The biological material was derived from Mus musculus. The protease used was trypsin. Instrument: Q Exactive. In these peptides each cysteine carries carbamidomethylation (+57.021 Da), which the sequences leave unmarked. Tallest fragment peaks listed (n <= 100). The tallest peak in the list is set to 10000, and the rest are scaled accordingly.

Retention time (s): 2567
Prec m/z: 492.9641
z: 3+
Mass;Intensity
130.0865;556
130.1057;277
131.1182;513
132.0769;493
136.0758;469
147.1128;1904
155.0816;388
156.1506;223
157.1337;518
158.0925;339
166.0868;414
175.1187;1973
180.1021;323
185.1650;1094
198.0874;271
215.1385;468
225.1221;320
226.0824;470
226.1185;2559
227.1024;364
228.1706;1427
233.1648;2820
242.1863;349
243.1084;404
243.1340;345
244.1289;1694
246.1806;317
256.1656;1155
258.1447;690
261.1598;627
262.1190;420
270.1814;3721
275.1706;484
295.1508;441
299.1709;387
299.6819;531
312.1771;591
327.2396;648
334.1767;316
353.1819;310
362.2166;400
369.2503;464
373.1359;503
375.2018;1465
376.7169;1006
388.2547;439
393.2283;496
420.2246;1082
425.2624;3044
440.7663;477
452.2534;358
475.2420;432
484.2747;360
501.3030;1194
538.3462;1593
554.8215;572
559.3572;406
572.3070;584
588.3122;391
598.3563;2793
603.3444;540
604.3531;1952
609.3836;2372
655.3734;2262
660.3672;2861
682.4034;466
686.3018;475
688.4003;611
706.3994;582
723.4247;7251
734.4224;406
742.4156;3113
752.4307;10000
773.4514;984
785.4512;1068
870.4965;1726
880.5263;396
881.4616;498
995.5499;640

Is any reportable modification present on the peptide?
Yes, this peptide carries formylation on K2.

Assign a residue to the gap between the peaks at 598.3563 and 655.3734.
Between the peaks lies a gap of 57.0171, matching glycine (G), for which the residue mass is 57.0215.

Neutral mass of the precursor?
The neutral mass is 1475.870 Da, from (m/z − 1.00728) × 3.

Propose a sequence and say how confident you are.
LK(fo)VLDKPGPPASVK (probable, 90%)

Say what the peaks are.
147.1128 is y1, 246.1806 is y2, 501.3030 is y5, 598.3563 is y6, 299.6819 is y6 2+, 655.3734 is y7, 752.4307 is y8, 376.7169 is y8 2+, 880.5263 is y9, 440.7663 is y9 2+, 995.5499 is y10, 554.8215 is y11 2+, 604.3531 is y12 2+, 682.4034 is y13 2+, 270.1814 is b2, 369.2503 is b3, 130.0865 is y1-NH3, 228.1706 is y2-H2O, 484.2747 is y5-NH3, 734.4224 is y8-H2O, 242.1863 is a2, 258.1447 is int(ASV), 353.1819 is int(PPAS), 420.2246 is int(PGPPA), 452.2534 is int(PPASV)